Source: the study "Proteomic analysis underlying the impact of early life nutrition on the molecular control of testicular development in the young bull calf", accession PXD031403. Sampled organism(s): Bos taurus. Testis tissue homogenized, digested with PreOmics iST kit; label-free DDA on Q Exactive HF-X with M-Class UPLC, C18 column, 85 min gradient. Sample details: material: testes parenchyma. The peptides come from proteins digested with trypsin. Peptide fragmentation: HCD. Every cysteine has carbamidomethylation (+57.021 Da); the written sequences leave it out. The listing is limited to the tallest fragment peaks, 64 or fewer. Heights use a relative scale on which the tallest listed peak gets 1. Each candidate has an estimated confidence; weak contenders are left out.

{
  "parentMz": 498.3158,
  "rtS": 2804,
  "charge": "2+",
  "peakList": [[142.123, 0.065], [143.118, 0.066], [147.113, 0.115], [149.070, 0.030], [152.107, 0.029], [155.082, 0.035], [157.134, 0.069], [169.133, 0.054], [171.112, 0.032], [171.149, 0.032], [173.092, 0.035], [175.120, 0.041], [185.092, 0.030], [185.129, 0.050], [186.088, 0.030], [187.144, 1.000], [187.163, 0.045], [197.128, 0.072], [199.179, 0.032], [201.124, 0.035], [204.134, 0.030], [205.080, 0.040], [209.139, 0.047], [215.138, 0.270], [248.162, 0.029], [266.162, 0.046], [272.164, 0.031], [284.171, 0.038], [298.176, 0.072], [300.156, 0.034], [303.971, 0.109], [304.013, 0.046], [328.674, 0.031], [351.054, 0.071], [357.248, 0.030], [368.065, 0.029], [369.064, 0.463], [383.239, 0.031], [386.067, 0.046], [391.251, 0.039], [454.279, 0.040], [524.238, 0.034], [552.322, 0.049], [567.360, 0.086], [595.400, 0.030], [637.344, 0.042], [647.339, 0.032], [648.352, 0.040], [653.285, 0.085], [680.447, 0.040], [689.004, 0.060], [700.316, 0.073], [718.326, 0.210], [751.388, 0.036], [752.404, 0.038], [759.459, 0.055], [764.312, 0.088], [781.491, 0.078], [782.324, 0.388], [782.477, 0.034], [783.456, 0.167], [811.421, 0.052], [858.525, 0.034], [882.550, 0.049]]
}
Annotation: 187.14: a2, 197.13: b2-H2O, 215.14: b2, 298.18: b3-H2O, 383.24: y3, 391.25: y7^2, 454.28: y4, 567.36: y5, 680.45: y6, 781.49: y7, 882.55: y8
Match: LTTLLAHKV
ID confidence: very high
Mods: none
Theoretical neutral mass: 994.6175 Da
Bond coverage: 6 of 8
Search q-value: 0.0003
Protein's organism: Bos taurus
Order not fixed by the main ion series: H7-V9